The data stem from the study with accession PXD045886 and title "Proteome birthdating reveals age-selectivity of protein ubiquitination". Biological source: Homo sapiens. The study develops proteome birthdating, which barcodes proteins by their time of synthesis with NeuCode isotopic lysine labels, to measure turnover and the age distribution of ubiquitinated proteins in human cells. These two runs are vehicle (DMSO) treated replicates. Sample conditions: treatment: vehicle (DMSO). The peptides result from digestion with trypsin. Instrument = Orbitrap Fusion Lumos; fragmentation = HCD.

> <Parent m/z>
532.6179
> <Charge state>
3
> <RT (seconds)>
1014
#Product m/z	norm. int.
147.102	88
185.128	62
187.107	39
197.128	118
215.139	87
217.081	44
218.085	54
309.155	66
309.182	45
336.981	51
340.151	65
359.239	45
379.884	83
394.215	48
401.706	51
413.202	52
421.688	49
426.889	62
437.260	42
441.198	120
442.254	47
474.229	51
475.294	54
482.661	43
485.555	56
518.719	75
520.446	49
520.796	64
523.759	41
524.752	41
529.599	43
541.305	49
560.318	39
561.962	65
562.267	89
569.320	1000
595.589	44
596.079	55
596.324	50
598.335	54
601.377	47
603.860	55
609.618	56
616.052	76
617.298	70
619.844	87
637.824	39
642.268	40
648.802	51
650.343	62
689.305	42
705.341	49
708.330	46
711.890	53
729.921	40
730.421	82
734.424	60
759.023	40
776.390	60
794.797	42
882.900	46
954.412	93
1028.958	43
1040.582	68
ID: ELDTPPNVEK(gg)ALR
Estimated confidence: 99%
PTMs: a diglycine remnant of ubiquitin on K10
Calculated mass: 1594.8315 Da
Share of listed intensity explained: 38%
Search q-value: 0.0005
Protein: Plexin-A3 (PLXNA3, P51805)
Taxon: Homo sapiens
Measured neutral mass: 1594.832 Da
Stretches of unproven order: E1-D3, P6-V8, A11-R13
Peaks accounted for: y9++ = 569.320, b4-H2O = 441.198, a2 = 215.139, y10++ = 619.844, y5 = 730.421, y8 = 1040.582, int. PPN = 309.155, b3-H2O = 340.151, y8++ = 520.796, y4 = 601.377, y3 = 359.239, y9-H2O++ = 560.318